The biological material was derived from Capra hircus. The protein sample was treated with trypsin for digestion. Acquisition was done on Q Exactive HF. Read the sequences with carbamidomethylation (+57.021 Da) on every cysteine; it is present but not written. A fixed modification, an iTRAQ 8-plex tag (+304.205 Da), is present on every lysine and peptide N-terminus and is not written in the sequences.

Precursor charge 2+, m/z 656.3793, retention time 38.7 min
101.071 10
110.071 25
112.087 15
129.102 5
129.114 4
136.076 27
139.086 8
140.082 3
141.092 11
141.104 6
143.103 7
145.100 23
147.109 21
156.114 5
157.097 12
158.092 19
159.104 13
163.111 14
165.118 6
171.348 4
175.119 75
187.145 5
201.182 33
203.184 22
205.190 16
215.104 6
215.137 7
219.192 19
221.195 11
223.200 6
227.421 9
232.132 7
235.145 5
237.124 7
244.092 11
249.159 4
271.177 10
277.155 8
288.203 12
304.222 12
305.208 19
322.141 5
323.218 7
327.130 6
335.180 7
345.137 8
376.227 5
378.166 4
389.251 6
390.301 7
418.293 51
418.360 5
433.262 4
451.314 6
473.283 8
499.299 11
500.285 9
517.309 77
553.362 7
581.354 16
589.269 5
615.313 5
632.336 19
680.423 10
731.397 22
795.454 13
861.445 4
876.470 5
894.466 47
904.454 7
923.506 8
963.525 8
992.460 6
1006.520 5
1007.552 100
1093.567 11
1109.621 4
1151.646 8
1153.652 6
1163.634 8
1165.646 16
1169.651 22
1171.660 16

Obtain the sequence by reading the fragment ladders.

A neutral mass of 1310.744 Da follows from the precursor at m/z 656.3793 with charge 2+.

y series read C-terminus first; origin at water plus a proton (19.018):
y1 175.119: +156.101 = R
y2 288.203: +113.084 = L/I
y3 389.251: +101.048 = T
y4 517.309: +128.058 = Q
y5 632.336: +115.027 = D
y6 731.397: +99.061 = V
y7 894.466: +163.069 = Y
From the final y ion to the full peptide (MH+): 417.29 = L/I with the terminal +304.21

b series, N-terminal residue first, counted from a proton (1.007):
b1 418.293: +417.286 = L/I with the terminal +304.21
b2 581.354: +163.061 = Y
b3 680.423: +99.069 = V
b4 795.454: +115.031 = D
b5 923.506: +128.052 = Q
Last b ion to MH+ minus water: 370.23 = a gap, left open

Assigned peptide LYVDQTLR, theoretical mass 1310.750 Da. Telling L from I takes more than these masses.

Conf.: confident
Identified fragments: 101.071: imm(Q) | 112.087: imm(R-NH3) | 129.114: imm(R) | 136.076: imm(Y) | 158.092: y1-NH3 | 175.119: y1 | 187.145: int TL-CO | 215.104: int VD | 215.137: int TL | 244.092: int DQ | 271.177: y2-NH3 | 288.203: y2 | 327.130: int DQT-H2O | 345.137: int DQT | 378.166: int YVD | 389.251: y3 | 390.301: a1 | 418.293: b1 | 499.299: y4-H2O | 500.285: y4-NH3 | 517.309: y4 | 553.362: a2 | 581.354: b2 | 615.313: y5-NH3 | 632.336: y5 | 680.423: b3 | 731.397: y6 | 795.454: b4 | 894.466: y7 | 923.506: b5